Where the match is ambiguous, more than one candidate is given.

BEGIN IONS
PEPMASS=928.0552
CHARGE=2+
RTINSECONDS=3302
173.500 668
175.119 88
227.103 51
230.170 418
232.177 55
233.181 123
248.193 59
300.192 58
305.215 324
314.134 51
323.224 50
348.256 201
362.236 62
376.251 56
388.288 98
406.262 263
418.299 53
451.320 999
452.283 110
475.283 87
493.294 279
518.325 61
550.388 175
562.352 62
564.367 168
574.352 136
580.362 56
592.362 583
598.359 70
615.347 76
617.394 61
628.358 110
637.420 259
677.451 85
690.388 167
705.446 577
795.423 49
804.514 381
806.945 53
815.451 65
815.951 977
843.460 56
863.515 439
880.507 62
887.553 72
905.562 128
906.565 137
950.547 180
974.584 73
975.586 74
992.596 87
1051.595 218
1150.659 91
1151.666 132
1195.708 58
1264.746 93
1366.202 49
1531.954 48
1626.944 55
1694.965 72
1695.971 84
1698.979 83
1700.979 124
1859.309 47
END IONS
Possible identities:
  [+304.2071]-TSVIVTSPESVK[+304.2071] [99%]
PTMs: a TMTpro tag on the N-terminus and a TMTpro tag on K12 | Theoretical neutral mass: 1854.0959 Da | Precursor error: -0.0 ppm | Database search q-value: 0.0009 | Protein's organism: Rattus norvegicus | Precursor neutral mass: 1854.096 Da
Peak assignments:
  451.320 y1
  550.388 y2
  637.420 y3
  863.515 y5
  950.547 y6
  1051.595 y7
  1150.659 y8
  406.262 b1
  493.294 b2
  592.362 b3
  705.446 b4
  804.514 b5
  905.562 b6
  992.596 b7
  475.283 b2-H2O
  574.352 b3-H2O
  887.553 b6-H2O
  974.584 b7-H2O
  564.367 a3
  677.451 a4
  227.103 int. PE
  300.192 int. SVI
  314.134 int. SPE
  305.215 cleaved tag
  906.565 b6 isotope
  975.586 b7-H2O isotope

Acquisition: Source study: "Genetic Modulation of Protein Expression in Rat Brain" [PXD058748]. The biological source of the sample is Rattus norvegicus. Recorded for this sample: material: whole brain. Proteolysis was carried out with trypsin. Which instrument and fragmentation? Orbitrap Fusion and HCD.